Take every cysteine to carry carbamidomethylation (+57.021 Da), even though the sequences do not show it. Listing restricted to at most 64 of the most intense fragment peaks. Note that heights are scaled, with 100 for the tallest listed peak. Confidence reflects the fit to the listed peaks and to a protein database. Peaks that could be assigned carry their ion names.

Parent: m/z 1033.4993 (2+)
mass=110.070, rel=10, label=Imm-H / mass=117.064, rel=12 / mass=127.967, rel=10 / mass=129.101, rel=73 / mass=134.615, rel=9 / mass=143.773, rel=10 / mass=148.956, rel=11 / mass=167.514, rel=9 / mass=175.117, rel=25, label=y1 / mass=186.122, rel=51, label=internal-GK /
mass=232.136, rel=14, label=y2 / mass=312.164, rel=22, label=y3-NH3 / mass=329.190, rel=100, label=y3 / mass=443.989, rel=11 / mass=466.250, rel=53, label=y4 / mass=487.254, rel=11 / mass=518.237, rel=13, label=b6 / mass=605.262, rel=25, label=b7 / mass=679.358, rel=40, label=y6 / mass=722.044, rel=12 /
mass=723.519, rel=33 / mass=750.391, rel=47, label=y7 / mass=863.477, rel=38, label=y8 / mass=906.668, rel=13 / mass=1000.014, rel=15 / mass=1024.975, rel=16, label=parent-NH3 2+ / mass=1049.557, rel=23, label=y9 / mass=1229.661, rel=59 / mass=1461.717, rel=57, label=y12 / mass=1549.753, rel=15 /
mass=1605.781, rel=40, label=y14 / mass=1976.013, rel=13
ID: MGSGKGSPEWWIANVHPGR
Conf.: 99%
Error: -5.4 ppm
Bond coverage: 11 of 18
Taxon: Streptomyces coelicolor

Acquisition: Sample organism: Streptomyces coelicolor A3(2). Recorded for this sample: strain: A3(2); material: 70S ribosome fraction; genotype: wild type; treatment: untreated. Proteolysis: trypsin. Fragmentation: HCD; instrument: Q Exactive.